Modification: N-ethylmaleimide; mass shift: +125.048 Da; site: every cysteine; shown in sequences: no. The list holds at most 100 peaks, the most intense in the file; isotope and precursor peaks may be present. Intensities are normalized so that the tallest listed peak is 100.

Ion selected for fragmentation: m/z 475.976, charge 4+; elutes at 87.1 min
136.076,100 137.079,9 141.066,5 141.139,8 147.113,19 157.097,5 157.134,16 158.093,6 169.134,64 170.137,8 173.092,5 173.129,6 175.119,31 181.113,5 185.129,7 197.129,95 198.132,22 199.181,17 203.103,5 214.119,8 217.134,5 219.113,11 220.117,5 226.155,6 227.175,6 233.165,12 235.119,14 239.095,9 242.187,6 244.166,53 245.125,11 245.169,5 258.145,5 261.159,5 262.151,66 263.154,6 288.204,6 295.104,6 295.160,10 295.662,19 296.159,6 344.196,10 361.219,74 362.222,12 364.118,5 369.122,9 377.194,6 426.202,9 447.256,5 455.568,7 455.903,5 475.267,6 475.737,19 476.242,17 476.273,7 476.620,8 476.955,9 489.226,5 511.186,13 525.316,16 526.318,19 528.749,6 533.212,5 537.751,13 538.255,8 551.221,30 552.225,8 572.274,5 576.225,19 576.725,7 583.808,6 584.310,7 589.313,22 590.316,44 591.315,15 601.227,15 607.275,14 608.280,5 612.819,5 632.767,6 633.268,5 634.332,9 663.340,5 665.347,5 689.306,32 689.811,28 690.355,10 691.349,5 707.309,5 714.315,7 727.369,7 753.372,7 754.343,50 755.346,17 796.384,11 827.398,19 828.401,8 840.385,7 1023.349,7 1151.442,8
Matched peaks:
m/z 136.076: Y immonium
m/z 137.079: Y immonium isotope
m/z 158.093: y1-NH3+
m/z 169.134: b3-H2O++
m/z 175.119: y1+
m/z 181.113: y3++
m/z 199.181: a2+
m/z 227.175: b2+
m/z 245.125: y2-NH3+
m/z 262.151: y2+
m/z 263.154: y2+ isotope
m/z 344.196: y3-NH3+
m/z 361.219: y3+
m/z 362.222: y3+ isotope
m/z 489.226: y8++
m/z 528.749: y9-H2O++
m/z 537.751: y9++
m/z 538.255: y9++ isotope
m/z 551.221: internal PHSND
m/z 552.225: internal PHSND isotope
m/z 601.227: internal KECD
m/z 689.306: b11++
m/z 689.811: b11++ isotope
m/z 827.398: b6+
m/z 828.401: b6+ isotope
m/z 840.385: y7+
Peptide matches: {"LLKECDPHSNDYVSR": "firm, 99%"}
Mods: only the fixed ones; Theoretical neutral mass: 1899.8785 Da; Explained intensity: 41%; From protein: Eukaryotic translation initiation factor 3 subunit C (eIF3c, A1ZAX1); Residues: 435-449; Taxon: Drosophila melanogaster

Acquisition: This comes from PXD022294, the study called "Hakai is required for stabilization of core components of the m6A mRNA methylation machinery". The specimen is from Drosophila melanogaster. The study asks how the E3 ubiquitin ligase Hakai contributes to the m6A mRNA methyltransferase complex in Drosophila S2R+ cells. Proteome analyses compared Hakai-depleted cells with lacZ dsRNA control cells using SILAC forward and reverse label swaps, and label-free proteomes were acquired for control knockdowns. The sample: strain: S2R+; material: cells; genotype: control knockdown (lacZ dsRNA). Protease used: trypsin. The fragmentation method was HCD, and the measurements were made on Q Exactive Plus.